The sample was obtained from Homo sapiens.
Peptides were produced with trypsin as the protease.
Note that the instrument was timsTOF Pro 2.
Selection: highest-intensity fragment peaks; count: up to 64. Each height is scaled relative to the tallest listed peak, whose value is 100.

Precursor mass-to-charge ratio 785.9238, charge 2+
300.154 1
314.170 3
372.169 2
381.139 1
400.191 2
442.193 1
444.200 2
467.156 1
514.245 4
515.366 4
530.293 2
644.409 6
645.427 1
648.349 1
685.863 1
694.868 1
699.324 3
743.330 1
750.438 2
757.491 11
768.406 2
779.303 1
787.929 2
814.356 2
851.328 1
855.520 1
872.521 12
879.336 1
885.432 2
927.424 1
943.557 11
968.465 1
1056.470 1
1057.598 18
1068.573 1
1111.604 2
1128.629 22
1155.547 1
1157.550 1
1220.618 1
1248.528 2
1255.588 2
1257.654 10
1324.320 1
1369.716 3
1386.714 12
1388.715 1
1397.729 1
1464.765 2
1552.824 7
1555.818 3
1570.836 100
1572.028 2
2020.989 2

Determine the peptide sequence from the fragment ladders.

The precursor's neutral mass is 1569.833 Da, given m/z 785.9238 and charge 2+.

y series, reading in from the C-terminus, initial value water plus a proton (19.018):
y 515.366: +496.348 = a gap, not read here
y 644.409: +129.043 = E
y 757.491: +113.082 = L/I
y 872.521: +115.030 = D
y 943.557: +71.036 = A
y 1057.598: +114.041 = N
y 1128.629: +71.031 = A
y 1386.714: +258.085 = possibly E + E
MH+ minus the last y ion: 184.13 = a gap that could be A + L/I

We read the b series from the N-terminus, starting from a proton (1.007):
b 314.170: +313.163 = a gap, not read here
b 514.245: +200.075 = a gap that could be A + E, or C + P
b 699.324: +185.079 = a gap that could be A + N, or G + Q
b 814.356: +115.032 = D
b 927.424: +113.068 = L/I
b 1056.470: +129.046 = E
b 1155.547: +99.077 = V
Beyond the last b ion, up to the whole peptide (MH+, less water): 397.28 = a gap, not read here

Joining the ladders at b 314.170 and y 1386.714: 129.04 = E
Joining the ladders at b 314.170 and y 1128.629: 129.05 = E

That gives (184.13 Da)EEANADLEV(397.28 Da); these steps do not settle the rest. L stands for leucine or isoleucine, which have the same mass.

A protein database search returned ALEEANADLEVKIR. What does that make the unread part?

184.13 = AL (calculated 184.121)
397.28 = KIR (calculated 397.280)
Whole peptide: calculated 1569.836 Da, measured 1569.833.

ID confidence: very strong
Fragment assignments:
300.154  int ADL
314.170  b3
514.245  b5
515.366  y4
644.409  y5
699.324  b7
757.491  y6
814.356  b8
872.521  y7
927.424  b9
943.557  y8
1056.470  b10
1057.598  y9
1111.604  y10-NH3
1128.629  y10
1155.547  b11
1369.716  y12-NH3
1386.714  y12
1570.836  precursor